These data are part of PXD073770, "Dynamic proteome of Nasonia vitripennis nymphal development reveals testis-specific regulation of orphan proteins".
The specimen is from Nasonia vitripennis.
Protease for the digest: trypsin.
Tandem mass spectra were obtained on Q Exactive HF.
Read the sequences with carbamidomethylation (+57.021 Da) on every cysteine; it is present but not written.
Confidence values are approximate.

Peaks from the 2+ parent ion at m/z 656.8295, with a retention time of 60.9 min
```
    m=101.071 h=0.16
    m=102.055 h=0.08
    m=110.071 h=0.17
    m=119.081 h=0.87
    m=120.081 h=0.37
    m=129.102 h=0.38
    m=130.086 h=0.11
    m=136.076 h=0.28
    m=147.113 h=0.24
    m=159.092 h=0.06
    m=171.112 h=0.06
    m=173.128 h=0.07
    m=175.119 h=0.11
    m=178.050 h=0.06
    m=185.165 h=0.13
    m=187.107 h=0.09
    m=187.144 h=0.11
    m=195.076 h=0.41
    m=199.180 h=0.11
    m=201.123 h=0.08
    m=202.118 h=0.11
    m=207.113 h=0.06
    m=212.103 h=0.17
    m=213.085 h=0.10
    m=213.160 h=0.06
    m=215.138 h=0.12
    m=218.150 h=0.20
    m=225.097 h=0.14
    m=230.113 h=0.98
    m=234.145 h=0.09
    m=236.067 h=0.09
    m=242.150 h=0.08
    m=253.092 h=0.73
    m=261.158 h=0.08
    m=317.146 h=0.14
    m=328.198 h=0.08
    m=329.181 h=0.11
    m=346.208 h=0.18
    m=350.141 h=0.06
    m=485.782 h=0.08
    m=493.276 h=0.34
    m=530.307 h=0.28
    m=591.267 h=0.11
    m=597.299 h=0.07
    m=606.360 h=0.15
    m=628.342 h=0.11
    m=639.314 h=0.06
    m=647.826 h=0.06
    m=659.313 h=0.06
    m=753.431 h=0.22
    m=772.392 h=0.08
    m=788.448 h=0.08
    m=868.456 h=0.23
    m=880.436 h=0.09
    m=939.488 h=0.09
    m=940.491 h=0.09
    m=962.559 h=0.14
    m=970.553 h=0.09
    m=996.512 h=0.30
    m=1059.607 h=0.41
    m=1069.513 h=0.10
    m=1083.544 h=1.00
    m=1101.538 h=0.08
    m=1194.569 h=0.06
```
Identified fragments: 147.113 y1 +K | 218.150 y2 +A | 346.208 y3 +Q | 493.276 y4 +F | 606.360 y5 +L | 753.431 y6 +F | 868.456 y7 +D | 939.488 y8 +A | 996.512 y9 +G | 1083.544 y10 +S | 230.113 b2 +TQ | 317.146 b3 +S | 129.102 y1-H2O | 130.086 y1-NH3 | 201.123 y2-NH3 | 328.198 y3-H2O | 329.181 y3-NH3 | 1194.569 y11-NH3 | 597.299 y11-H2O++ | 212.103 b2-H2O | 213.085 b2-NH3 | 202.118 a2 | 647.826 precursor-H2O++ | 261.158 FL internal | 101.071 Imm-Q | 120.081 Imm-F | 940.491 y8 iso1
Peptide: TQSGADFLFQAK
Conf.: near certain
Chemical formula: C59H89N15O19
Monoisotopic mass: 1311.6459 Da
Precursor error: -1.1 ppm
Measured neutral mass: 1311.644 Da
Order not shown by the fragments: T1-Q2